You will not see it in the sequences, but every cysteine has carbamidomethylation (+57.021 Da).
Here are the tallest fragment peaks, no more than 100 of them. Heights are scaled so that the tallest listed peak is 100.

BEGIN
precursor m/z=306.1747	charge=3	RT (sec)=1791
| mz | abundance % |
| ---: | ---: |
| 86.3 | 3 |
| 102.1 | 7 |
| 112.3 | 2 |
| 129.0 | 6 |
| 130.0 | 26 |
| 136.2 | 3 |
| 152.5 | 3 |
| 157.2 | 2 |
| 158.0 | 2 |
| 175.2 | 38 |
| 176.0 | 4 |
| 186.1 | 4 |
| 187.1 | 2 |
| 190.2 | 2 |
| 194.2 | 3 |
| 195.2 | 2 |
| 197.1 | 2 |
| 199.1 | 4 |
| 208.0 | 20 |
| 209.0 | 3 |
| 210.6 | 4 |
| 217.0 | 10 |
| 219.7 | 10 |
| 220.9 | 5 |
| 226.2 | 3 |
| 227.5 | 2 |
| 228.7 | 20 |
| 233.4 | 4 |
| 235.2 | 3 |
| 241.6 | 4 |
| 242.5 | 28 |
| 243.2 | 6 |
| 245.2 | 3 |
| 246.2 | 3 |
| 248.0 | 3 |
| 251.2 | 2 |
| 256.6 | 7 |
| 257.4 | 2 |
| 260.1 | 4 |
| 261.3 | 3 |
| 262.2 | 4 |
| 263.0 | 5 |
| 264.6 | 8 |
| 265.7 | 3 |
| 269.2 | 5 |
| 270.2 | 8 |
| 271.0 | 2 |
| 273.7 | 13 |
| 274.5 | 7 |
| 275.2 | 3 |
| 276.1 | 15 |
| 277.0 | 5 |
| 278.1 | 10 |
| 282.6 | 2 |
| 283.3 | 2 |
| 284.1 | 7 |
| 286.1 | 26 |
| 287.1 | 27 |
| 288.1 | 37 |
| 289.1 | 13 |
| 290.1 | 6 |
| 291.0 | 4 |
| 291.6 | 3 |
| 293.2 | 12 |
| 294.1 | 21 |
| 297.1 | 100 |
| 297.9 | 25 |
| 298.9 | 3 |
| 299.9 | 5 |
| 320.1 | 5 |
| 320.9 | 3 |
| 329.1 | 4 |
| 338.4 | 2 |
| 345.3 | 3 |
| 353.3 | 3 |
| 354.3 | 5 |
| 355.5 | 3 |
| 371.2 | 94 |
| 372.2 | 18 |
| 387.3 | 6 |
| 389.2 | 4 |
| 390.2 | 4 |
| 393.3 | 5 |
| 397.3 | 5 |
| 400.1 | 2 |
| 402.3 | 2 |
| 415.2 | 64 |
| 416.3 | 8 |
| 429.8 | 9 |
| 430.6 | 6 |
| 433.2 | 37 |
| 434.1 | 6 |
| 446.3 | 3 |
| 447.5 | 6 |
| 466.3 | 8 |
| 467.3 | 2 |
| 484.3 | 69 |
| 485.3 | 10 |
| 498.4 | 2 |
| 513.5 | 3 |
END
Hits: {"KLELEER": "almost certain"}
Mods: none
Calculated mass: 915.5025 Da
Explained intensity: 35%
Backbone bonds with an ion: 3 of 6
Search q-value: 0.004
Protein match: Small ribosomal subunit protein uS5 (rpsE, A0A7W0C113)
Position in protein: 8-14
Taxon: Thermaerobacillus caldiproteolyticus
Precursor neutral mass: 915.502 Da
Termini: one end was not made by the enzyme
Residues the ladder does not order: K1-E3
Ions assigned:
* 175.2 = y1
* 273.7 = y4²⁺
* 371.2 = b3
* 372.2 = b3 iso1
* 415.2 = y3-H2O
* 416.3 = y3-H2O iso1
* 433.2 = y3
* 434.1 = y3 iso1
* 466.3 = b4-H2O
* 484.3 = b4
* 485.3 = b4 iso1

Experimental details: Source organism: Thermaerobacillus caldiproteolyticus. Sample conditions: strain: 1A02591; material: culture supernatant (secretome); medium: casein medium (0.3% casein, 0.2% yeast extract, artificial seawater, pH 7.5); time: 12 h growth at 55°C; extract: TCA/acetone precipitated proteins, trypsin digest; genome: JAEILW000000000. Protease: trypsin. The measurements used LTQ Orbitrap Elite as the mass spectrometer and CID for fragmentation. MS2 resolution: low (0.5 m/z tolerance).